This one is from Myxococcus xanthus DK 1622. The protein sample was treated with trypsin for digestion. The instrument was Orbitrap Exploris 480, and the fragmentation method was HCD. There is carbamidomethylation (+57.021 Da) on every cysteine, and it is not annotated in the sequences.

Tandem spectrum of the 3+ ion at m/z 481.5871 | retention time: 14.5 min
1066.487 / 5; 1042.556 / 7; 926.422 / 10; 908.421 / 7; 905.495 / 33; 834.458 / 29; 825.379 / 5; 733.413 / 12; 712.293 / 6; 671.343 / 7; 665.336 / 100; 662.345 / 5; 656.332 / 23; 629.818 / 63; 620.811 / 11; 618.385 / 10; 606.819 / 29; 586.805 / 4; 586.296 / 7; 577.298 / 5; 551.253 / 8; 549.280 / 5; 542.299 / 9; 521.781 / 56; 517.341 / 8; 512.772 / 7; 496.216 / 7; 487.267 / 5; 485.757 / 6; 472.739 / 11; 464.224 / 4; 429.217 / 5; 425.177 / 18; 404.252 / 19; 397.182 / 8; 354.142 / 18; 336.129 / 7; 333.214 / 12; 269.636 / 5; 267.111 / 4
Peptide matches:
#1 LASEHATDTIASVK (99%)
PTMs: none
Calculated mass: 1441.7413 Da
Precursor mass error: -1.2 ppm
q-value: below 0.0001
Taxon: Myxococcus xanthus
Measured neutral mass: 1441.739 Da
Order not shown by the fragments: S12-K14
Interpreted peaks:
m/z 665.34: y13^2
m/z 629.82: y12^2
m/z 521.78: y10^2
m/z 905.50: y9
m/z 834.46: y8
m/z 656.33: y13-18^2
m/z 404.25: y4
m/z 425.18: int. ASEH
m/z 354.14: int. SEH
m/z 733.41: y7
m/z 333.21: y3
m/z 620.81: y12-18^2
m/z 618.39: y6
m/z 926.42: b9
m/z 517.34: y5
m/z 1042.56: y10
m/z 512.77: y10-18^2
m/z 586.30: y11^2
m/z 336.13: int. SEH-18
m/z 908.42: b9-18
m/z 269.64: b5^2
m/z 577.30: y11-18^2
m/z 825.38: b8
m/z 267.11: int. EH